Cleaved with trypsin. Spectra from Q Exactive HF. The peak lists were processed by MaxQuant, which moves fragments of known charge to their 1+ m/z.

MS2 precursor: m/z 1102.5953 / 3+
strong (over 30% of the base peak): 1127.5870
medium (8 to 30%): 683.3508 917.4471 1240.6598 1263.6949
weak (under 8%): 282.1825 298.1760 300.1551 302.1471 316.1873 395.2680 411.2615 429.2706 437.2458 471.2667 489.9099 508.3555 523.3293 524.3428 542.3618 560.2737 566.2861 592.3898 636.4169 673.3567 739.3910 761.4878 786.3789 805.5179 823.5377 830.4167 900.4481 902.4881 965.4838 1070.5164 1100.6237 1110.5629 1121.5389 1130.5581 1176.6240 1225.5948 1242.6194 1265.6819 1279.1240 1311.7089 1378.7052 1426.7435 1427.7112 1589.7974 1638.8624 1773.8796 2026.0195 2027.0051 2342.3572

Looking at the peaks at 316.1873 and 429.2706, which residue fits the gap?
The gap is 113.0833, which matches leucine or isoleucine (L/I), residue mass 113.0841.

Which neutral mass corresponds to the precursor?
Computed: 3304.764 Da. Method: (m/z − 1.00728) × 3.

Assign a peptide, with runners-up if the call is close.
TITILPALIQSEPEPIYN[Deamidated]AIPLSFPDAQPR (prob. 0.98)

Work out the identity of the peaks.
y10+ 1127.5870, y6+ 683.3508, y8+ 917.4471, y11+ 1240.6598, b3-H2O+ 298.1760, b4-H2O+ 411.2615, y13+ 1426.7435, b4+ 429.2706, y7+ 830.4167, y4+ 471.2667, b5-H2O+ 524.3428, b8-H2O+ 805.5179, y14+ 1589.7974, int. ILPA 395.2680, b8+ 823.5377, int. PIYN[Deamidated]AI 673.3567, int. PIYN[Deamidated]A 560.2737, y12+ 1311.7089, y18+ 2026.0195, y20++ 1121.5389, y10-NH3+ 1110.5629, b5+ 542.3618, int. LPA 282.1825, b3+ 316.1873, int. N[Deamidated]AI 300.1551

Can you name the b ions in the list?
b3, b4, b5 and b8.

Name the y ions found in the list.
y4, y6, y7, y8, y10, y11, y12, y13, y14, y18 and y20.

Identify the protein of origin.
Complement component C9 (c9, B8A565), residues 536 to 565.

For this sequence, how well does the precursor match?
Calculation gives m/z 1102.5938, hence an error of +1.4 ppm.